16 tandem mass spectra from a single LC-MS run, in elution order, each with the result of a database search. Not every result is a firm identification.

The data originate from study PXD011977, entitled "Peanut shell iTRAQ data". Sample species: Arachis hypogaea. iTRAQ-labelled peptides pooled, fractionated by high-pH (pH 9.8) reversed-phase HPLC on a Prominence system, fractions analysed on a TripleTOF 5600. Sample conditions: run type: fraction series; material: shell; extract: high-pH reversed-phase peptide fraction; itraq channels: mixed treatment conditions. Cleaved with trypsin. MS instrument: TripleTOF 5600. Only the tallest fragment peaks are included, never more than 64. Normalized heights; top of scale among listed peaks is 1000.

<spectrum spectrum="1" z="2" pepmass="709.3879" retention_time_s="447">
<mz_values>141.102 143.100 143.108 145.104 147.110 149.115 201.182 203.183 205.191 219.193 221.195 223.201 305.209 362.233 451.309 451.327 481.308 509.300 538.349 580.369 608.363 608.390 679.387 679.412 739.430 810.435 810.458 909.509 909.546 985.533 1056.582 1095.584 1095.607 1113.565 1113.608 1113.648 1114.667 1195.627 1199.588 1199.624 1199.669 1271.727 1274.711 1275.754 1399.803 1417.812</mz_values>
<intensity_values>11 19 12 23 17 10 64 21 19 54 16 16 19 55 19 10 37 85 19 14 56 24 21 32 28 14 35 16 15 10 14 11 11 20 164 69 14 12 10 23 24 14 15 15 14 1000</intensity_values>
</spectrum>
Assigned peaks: 305.21: whole tag, 362.23: b1, 451.31: y1, 481.31: a2, 509.30: b2, 909.51: y5, 1056.58: y6, 1417.81: prec
Assignment: (+304.21)-GFHGTYK(+304.21) - possible, 50%; (+304.21)-GM(+15.99)TEVEK(+304.21) - unlikely, 5%; (+304.21)-GFGAQ(+0.98)GGSK(+304.21) - unlikely, 5%; (+304.21)-QM(+15.99)VSNSK(+304.21) - unlikely, 5%

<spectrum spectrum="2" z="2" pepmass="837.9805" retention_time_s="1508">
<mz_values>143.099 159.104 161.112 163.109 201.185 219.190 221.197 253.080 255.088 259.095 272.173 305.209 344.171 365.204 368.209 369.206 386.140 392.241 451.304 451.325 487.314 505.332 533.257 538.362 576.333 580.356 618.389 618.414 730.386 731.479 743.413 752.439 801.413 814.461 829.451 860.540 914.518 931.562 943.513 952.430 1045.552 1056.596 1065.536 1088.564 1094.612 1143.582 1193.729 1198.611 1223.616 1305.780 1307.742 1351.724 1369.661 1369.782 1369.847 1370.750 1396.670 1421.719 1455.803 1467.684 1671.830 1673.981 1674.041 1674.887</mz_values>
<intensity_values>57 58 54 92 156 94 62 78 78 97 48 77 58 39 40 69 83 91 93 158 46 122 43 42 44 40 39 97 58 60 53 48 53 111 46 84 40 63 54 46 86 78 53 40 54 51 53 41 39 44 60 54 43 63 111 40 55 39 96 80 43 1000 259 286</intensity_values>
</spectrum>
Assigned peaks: 305.21: whole tag, 392.24: b1, 451.33: y1, 487.31: b2-H2O, 505.33: b2, 576.33: y7-H2O^2, 580.36: y2, 618.41: b3, 731.48: b4, 743.41: y3, 814.46: y4, 860.54: b5, 931.56: b6, 943.51: y5, 1056.60: y6, 1094.61: b7, 1673.98: prec
Assignment: (+304.21)-SLIIEAYEK(+304.21) at M+1 - confident, 99%
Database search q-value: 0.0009

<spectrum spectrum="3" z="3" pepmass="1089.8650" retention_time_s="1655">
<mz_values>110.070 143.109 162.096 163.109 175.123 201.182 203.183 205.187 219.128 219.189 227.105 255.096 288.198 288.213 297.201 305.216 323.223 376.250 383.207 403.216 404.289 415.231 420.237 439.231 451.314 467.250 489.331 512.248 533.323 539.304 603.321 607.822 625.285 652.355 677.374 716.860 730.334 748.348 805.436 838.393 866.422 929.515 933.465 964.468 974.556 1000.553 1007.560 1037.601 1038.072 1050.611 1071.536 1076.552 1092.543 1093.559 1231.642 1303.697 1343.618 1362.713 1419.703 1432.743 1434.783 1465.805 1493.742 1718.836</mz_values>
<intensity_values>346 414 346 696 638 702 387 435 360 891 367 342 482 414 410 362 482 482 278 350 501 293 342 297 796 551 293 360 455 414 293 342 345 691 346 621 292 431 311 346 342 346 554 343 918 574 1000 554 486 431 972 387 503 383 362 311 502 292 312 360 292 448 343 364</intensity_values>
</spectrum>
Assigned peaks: 110.07: immonium H, 305.22: whole tag, 376.25: b1, 403.22: b4^2, 451.31: y1, 467.25: b5^2, 539.30: b2, 607.82: b8-H2O^2, 652.36: b9^2, 716.86: b10^2, 805.44: b4, 933.47: b5, 1007.56: y7-CH4SO, 1071.54: y7, 1303.70: b9, 1432.74: b10
Assignment: (+304.21)-AYHEQLSVAEITNSAFEPSSMM(+15.99)AK(+304.21) at M+2 - possible, 40%; (+304.21)-AYHEQLSVAEITNSAFEPSSM(+15.99)MAK(+304.21) at M+2 - unlikely, 35%; (+304.21)-AYHEQLSVAEITN(+0.98)SAFEPSSM(+15.99)MAK(+304.21) at M+1 - unlikely, 15%

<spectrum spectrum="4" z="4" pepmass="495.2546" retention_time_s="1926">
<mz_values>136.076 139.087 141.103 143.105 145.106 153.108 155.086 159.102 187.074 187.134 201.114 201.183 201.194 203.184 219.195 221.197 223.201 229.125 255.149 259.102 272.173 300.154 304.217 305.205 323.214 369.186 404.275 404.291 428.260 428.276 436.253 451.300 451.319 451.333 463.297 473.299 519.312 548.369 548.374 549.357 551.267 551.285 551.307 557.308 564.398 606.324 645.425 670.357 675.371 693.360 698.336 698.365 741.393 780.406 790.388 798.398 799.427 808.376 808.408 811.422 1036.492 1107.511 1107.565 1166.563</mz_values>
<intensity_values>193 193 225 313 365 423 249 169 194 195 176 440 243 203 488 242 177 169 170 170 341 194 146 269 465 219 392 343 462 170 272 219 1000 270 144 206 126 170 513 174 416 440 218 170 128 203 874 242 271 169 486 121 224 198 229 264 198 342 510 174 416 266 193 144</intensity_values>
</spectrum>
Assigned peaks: 255.15: y2-NH3, 272.17: y2, 428.26: y4, 436.25: b1, 551.29: b2, 557.31: y5, 670.36: a3, 698.34: b3, 741.39: y7, 780.41: y8-H2O, 798.40: y8, 811.42: b4, 1166.56: y12
Assignment: (+304.21)-MDFIPGVDGPSEGVPR at M+1 - confident, 99%
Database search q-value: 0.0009

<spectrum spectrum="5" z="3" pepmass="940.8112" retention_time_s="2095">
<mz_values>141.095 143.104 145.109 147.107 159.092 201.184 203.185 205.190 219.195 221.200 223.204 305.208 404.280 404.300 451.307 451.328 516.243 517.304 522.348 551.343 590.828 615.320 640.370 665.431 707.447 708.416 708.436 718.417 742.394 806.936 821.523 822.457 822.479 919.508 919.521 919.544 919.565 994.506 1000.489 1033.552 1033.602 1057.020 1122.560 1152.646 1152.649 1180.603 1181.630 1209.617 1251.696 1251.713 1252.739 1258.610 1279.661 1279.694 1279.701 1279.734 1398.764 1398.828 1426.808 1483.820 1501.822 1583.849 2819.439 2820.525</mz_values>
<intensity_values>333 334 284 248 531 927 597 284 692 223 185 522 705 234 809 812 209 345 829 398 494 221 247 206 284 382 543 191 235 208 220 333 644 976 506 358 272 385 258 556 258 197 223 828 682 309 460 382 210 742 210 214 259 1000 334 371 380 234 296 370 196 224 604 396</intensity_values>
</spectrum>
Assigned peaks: 159.09: immonium W, 305.21: whole tag, 404.28: b1, 451.33: y1, 517.30: b6^2, 522.35: y2, 551.34: b2, 590.83: b7^2, 640.37: b8^2, 707.45: b3, 708.44: y3, 742.39: b10^2, 822.48: y4, 919.52: b5, 994.51: y6, 1000.49: y16-NH3^2, 1033.55: b6, 1057.02: b17^2, 1122.56: y8, 1152.65: a7, 1180.60: b7, 1209.62: y9, 1251.71: a8, 1279.70: b8, 1398.76: a9, 1426.81: b9, 1483.82: b10
Assignment: (+304.21)-VFRPDNFVFGQSGAGN(+0.98)NWAK(+304.21) - probable, 90%; (+304.21)-VFRPDNFVFGQSGAGNN(+0.98)WAK(+304.21) - unlikely, 5%
Error: -17.3 ppm; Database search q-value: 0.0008

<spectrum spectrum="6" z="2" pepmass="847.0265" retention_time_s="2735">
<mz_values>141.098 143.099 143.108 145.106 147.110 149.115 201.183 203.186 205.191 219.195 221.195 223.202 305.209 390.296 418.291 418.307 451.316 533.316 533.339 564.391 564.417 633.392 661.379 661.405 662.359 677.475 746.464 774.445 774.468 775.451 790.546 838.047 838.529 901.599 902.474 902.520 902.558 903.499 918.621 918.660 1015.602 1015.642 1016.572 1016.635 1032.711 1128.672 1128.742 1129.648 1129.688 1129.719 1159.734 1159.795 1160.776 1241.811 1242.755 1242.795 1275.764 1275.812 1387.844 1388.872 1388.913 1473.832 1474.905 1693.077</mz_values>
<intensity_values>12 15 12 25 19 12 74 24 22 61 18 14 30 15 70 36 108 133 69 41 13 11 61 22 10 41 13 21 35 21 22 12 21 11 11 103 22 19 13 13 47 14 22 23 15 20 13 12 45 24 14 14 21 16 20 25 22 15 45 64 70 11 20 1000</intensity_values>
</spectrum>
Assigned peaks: 305.21: whole tag, 390.30: a1, 418.29: b1, 451.32: y1, 533.32: b2, 564.39: y2, 633.39: a3, 661.38: b3, 677.48: y3, 746.46: a4, 774.47: b4, 790.55: y4, 838.05: prec-NH3^2, 901.60: y5-NH3, 902.52: b5, 918.62: y5, 1015.60: b6, 1128.67: b7, 1129.69: b7 isotope, 1159.80: y7, 1241.81: b8, 1242.80: b8 isotope
Assignment: (+304.21)-LDQLQLLLK(+304.21) at M+1 - possible, 60%; (+304.21)-LDQ(+0.98)LQLLLK(+304.21) - unlikely, 15%; (+304.21)-LDQLQ(+0.98)LLLK(+304.21) - unlikely, 10%

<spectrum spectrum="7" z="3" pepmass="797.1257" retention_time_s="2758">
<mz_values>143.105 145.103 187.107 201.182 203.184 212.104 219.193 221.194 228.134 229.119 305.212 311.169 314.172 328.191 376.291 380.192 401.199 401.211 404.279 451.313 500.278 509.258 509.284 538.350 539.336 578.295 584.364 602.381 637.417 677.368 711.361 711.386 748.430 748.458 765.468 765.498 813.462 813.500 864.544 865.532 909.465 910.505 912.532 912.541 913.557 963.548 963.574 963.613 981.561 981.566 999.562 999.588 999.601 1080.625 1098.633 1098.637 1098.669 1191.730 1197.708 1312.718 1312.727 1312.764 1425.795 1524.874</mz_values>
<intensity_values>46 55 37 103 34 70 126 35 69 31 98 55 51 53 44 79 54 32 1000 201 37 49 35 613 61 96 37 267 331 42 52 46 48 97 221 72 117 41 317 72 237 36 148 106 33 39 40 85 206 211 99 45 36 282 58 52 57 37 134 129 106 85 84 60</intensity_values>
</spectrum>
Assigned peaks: 187.11: int VS, 212.10: int PN, 228.13: int VQ, 229.12: int DL, 305.21: whole tag, 311.17: int PNV, 314.17: int VVD, 328.19: int VDL, 376.29: a1, 401.20: int SVVD, 404.28: b1, 451.31: y1, 538.35: y2, 584.36: b3-H2O, 602.38: b3, 637.42: y3, 748.46: y4-NH3, 765.47: y4, 813.46: b5, 864.54: y5, 912.54: b6, 913.56: b6 isotope, 963.61: y6, 981.57: b7-H2O, 999.59: b7, 1080.63: b8-H2O, 1098.64: b8, 1191.73: y8, 1197.71: b9, 1312.73: b10, 1425.80: b11, 1524.87: b12
Assignment: (+304.21)-VPTPNVSVVDLVVQVSK(+304.21) at M+1 - probable, 90%

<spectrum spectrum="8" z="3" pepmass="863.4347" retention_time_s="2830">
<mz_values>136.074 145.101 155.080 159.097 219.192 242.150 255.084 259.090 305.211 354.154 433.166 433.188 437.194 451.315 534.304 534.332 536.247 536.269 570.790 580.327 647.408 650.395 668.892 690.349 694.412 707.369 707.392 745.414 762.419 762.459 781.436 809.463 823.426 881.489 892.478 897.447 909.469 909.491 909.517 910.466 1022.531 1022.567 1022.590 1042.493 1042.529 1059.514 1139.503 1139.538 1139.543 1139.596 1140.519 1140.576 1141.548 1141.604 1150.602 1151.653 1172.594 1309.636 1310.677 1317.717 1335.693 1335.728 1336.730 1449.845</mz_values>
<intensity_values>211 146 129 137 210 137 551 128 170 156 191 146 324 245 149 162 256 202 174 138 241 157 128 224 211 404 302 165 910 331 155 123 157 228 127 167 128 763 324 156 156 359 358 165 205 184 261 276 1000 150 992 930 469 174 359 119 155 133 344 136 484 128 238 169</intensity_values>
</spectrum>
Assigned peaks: 136.07: immonium Y, 305.21: whole tag, 433.17: int PGYD, 534.33: b2, 647.41: b3, 690.35: y6-NH3, 707.39: y6, 745.41: b4-NH3, 762.42: b4, 881.49: a5, 892.48: b5-NH3, 909.49: b5, 1022.59: b6, 1042.49: y9, 1139.54: y10, 1150.60: b7, 1309.64: y12, 1317.72: b9-H2O, 1335.73: b9, 1336.73: b9 isotope
Assignment: (+304.21)-TQLDFLQQGLPGYDQFGISR at M+1 - likely, 70%; (+304.21)-TQLDFLQ(+0.98)QGLPGYDQFGISR - unlikely, 15%

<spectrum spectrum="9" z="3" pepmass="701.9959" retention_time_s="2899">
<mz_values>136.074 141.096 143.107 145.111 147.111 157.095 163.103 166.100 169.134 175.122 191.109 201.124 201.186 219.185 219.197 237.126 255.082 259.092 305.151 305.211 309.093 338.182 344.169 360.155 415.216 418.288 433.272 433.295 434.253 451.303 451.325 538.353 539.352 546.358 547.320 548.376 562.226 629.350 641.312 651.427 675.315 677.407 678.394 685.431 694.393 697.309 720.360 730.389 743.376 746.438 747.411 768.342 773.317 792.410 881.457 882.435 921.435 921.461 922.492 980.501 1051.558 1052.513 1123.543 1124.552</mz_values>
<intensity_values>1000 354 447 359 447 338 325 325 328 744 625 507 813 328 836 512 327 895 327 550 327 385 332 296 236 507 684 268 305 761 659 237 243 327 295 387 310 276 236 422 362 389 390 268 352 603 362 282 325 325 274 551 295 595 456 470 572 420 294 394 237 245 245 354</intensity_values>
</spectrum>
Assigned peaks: 136.07: immonium Y, 175.12: y1, 305.21: whole tag, 338.18: y2, 360.16: int LMD, 415.22: int IATE, 433.27: b1, 546.36: b2, 677.41: b3, 697.31: y5, 768.34: y6, 792.41: b4, 881.46: y7, 921.46: b5, 980.50: y8, 1051.56: y9, 1052.51: b6, 1123.54: b7, 1124.55: b7 isotope
Assignment: (+304.21)-QLMDEMAVIATEEYR at M+1 - probable, 90%

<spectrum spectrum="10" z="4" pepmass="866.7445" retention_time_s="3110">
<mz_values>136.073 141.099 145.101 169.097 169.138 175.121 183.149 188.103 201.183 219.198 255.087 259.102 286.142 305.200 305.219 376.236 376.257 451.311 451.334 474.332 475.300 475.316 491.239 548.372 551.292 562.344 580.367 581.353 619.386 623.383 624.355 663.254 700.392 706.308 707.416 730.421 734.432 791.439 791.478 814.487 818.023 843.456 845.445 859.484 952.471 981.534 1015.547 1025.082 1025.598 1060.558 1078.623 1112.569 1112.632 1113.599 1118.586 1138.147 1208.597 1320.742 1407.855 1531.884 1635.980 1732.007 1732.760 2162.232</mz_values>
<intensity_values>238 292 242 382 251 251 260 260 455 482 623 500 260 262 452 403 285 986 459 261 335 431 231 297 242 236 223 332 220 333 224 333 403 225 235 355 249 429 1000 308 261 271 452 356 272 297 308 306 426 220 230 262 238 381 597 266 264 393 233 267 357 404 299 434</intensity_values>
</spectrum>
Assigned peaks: 376.26: b1, 451.31: y1, 623.38: y3, 791.48: y5, 814.49: b5, 818.02: b12^2, 1025.08: b16^2, 1025.60: b16^2 isotope, 1138.15: b18^2, 1407.86: b10, 1732.01: b13, 2162.23: b17
Assignment: (+304.21)-APLLN(+0.98)NRIPIINPSTELIIGDIPAATK(+304.21) - likely, 80%

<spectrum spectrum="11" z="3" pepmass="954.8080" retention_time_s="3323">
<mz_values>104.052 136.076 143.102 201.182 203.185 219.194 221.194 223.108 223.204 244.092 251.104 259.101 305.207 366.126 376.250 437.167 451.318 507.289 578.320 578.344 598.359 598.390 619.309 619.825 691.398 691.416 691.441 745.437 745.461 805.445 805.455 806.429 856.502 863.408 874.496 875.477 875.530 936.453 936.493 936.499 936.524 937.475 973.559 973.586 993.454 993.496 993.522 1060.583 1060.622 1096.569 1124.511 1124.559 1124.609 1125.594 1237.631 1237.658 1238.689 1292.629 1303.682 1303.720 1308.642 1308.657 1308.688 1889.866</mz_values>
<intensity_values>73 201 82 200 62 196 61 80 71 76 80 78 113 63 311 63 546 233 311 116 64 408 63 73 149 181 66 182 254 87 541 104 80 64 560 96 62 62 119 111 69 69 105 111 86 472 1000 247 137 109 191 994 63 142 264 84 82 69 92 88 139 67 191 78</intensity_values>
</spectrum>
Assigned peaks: 104.05: immonium M, 136.08: immonium Y, 223.11: int SY-CO, 244.09: int DQ, 251.10: int SY, 305.21: whole tag, 366.13: int SYD, 376.25: b1, 437.17: int ASYD, 451.32: y1, 507.29: b2, 578.32: b3, 598.39: y2, 691.42: b4, 745.46: y3, 805.46: b5, 856.50: y4-H2O, 874.50: y4, 936.49: b6, 973.56: y5, 993.52: b7, 1060.58: y6, 1096.57: a8, 1124.56: b8, 1237.63: b9, 1303.68: y8, 1308.69: b10
Assignment: (+304.21)-AMALNMGMLASYDQSVEFFK(+304.21) at M+1 - probable, 90%

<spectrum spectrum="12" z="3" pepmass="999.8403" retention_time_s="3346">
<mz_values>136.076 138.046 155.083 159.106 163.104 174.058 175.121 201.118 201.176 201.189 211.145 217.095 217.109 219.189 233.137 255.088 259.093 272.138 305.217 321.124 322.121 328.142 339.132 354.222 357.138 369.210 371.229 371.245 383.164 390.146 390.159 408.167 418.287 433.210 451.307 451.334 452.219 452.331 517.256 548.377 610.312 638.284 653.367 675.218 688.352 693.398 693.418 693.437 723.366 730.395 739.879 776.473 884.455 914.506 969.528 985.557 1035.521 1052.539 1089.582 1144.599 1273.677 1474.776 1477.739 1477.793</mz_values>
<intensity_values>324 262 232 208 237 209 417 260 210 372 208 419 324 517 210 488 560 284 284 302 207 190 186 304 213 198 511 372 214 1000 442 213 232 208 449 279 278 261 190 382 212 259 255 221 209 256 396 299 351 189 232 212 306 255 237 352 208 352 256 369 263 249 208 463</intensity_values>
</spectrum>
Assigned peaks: 175.12: y1, 272.14: b2, 517.26: y4, 688.35: y6, 884.46: b8, 914.51: y8, 985.56: y9, 1144.60: b10, 1474.78: b13
Assignment: RDSNLIGQLFQSDPELAQAILGNDLNR - probable, 90%
Error: -10.8 ppm; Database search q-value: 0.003

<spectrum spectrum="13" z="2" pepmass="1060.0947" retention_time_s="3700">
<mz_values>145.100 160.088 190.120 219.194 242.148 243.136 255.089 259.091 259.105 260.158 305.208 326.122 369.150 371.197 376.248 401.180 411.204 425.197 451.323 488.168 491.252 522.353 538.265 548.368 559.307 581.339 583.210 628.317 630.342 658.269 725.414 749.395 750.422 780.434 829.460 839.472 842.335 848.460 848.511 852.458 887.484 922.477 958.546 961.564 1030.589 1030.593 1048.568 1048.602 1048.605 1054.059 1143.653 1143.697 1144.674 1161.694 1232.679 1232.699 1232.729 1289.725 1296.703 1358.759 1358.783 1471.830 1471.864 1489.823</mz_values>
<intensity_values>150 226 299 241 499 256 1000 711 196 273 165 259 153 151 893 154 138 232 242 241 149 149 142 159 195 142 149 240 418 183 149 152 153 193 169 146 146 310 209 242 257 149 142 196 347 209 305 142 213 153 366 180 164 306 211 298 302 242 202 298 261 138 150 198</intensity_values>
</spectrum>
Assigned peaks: 242.15: y2-H2O, 243.14: y2-NH3, 260.16: y2, 305.21: whole tag, 371.20: int IAN(+0.98)A, 376.25: b1, 559.31: y5, 630.34: y6, 749.40: b4, 848.46: b5, 887.48: y9, 958.55: y10, 961.56: b6, 1030.59: b7-H2O, 1048.60: b7, 1143.65: b8-H2O, 1144.67: b8-H2O isotope, 1161.69: b8, 1232.73: b9, 1289.73: b10, 1358.76: b11-H2O, 1471.83: b12-H2O, 1489.82: b12
Assignment: (+304.21)-APFEVLSLAGSIAN(+0.98)ALQI - probable, 95%
Error: -6.2 ppm; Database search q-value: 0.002

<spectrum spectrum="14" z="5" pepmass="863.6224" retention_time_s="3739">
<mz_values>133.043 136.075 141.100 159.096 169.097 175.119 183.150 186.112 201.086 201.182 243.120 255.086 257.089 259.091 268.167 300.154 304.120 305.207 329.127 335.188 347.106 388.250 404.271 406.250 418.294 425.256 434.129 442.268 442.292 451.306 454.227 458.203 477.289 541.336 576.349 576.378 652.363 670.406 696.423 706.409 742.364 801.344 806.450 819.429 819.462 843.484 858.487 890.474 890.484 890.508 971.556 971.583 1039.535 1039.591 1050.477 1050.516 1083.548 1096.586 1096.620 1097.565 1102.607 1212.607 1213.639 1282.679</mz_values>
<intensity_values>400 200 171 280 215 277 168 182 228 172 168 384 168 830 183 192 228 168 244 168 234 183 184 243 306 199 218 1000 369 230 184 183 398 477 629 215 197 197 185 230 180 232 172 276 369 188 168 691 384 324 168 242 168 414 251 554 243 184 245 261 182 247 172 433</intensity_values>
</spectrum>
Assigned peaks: 133.04: immonium C(cam), 175.12: y1, 268.17: int PAV, 300.15: int AVE, 305.21: whole tag, 329.13: int AC(+57.02)P, 347.11: int C(+57.02)AD, 406.25: b1, 425.26: y4-NH3, 434.13: int SC(+57.02)AD, 442.27: y4, 477.29: b2, 541.34: y5, 576.38: b3, 652.36: y6-NH3, 819.46: b5, 890.47: y17-H2O^2, 890.48: b6, 1039.59: y9, 1050.52: b7, 1096.59: y10, 1282.68: y12
Assignment: (+304.21)-TAVENAC(+57.02)PAVVSC(+57.02)ADIVALAAEVSSELAN(+0.98)GPSWQVPLGR - likely, 75%

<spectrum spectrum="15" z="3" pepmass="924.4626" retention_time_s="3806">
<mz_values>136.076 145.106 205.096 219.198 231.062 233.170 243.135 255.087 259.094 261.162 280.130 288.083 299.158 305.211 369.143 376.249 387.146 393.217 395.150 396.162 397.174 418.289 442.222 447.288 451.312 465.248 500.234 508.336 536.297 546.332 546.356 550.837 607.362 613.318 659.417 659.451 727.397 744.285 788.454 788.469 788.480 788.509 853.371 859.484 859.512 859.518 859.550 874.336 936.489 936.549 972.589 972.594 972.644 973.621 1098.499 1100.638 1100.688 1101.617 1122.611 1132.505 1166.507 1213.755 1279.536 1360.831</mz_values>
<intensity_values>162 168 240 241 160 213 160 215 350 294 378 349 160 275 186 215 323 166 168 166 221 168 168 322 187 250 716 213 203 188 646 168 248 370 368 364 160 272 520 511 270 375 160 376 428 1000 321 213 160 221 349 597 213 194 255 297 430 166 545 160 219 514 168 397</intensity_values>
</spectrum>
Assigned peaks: 280.13: y3, 305.21: whole tag, 369.14: int EEQ-H2O, 376.25: b1, 387.15: int EEQ, 393.22: y4, 447.29: b2, 465.25: int GFLF, 546.36: b3, 659.45: b4, 788.48: b5, 859.52: b6, 972.59: b7, 1100.64: b8, 1213.76: b9, 1279.54: y13-NH3, 1360.83: b10
Assignment: (+304.21)-AAVIEALQLFN(+0.98)GNEEQAAGFLFGG - possible, 40%; (+304.21)-AAVIEALQLFNGNEEQAAGFLFGG at M+1 - unlikely, 30%; (+304.21)-AAVIEALQLFNGN(+0.98)EEQAAGFLFGG - unlikely, 15%

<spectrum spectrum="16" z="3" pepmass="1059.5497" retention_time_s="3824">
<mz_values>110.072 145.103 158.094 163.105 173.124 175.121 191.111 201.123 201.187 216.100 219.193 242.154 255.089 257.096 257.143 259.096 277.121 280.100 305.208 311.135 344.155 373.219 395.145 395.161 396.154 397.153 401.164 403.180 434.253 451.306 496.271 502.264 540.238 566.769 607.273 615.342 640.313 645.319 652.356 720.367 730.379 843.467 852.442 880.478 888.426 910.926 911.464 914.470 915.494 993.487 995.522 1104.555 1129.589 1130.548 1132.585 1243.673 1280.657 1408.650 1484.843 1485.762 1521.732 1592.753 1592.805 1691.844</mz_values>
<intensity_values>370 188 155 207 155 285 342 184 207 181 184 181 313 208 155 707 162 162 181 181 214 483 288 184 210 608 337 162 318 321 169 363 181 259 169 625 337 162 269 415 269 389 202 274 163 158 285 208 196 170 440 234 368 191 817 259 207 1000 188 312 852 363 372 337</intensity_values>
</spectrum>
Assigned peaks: 110.07: immonium H, 158.09: y1-NH3, 173.12: int LS-CO, 175.12: y1, 201.12: int LS, 216.10: int SQ, 277.12: int FE, 305.21: whole tag, 373.22: y3, 434.25: b1, 502.26: y4, 566.77: b7^2, 615.34: y5, 640.31: b8^2, 652.36: b3, 730.38: y6, 843.47: y7, 880.48: b5, 910.93: b13^2, 914.47: y8, 995.52: b6, 1104.56: a7, 1129.59: y10, 1132.59: b7, 1408.65: b9, 1484.84: y13, 1521.73: b10, 1592.81: b11, 1691.84: b12
Assignment: (+304.21)-EAFVEDHFELAVELLSQAIDIEPTR at M+1 - probable, 90%; (+304.21)-EAFVEDHFELAVELLSQ(+0.98)AIDIEPTR - unlikely, 5%
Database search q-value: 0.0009